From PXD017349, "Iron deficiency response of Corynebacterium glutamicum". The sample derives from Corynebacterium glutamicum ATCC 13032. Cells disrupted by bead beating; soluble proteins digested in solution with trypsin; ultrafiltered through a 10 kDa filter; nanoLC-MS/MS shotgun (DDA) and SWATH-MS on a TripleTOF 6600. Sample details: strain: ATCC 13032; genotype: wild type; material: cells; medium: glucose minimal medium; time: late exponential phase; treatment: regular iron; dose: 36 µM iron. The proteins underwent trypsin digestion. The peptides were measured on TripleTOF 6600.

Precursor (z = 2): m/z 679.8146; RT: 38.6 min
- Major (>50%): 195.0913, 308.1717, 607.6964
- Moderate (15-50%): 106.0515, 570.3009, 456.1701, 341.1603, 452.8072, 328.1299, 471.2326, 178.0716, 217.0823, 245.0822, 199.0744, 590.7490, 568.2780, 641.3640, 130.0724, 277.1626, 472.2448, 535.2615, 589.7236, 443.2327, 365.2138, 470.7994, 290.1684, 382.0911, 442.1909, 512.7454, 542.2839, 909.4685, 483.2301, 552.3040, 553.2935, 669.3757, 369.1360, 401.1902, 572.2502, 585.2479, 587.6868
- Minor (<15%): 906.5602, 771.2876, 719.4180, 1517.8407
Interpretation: GHLYVVPDQDES - 0.99
Calculated mass: 1357.6150 Da | Protein match: DUF3499 domain-containing protein (Cgl0745, Q8NSD1) | Location: 119-130 | Organism: Corynebacterium glutamicum | Measured neutral mass: 1357.615 Da
Assigned peaks: 106.05 y1; 195.09 b2; 217.08 y2-H2O; 308.17 b3; 456.17 PDQD internal; 471.23 b4; 570.30 b5; 669.38 b6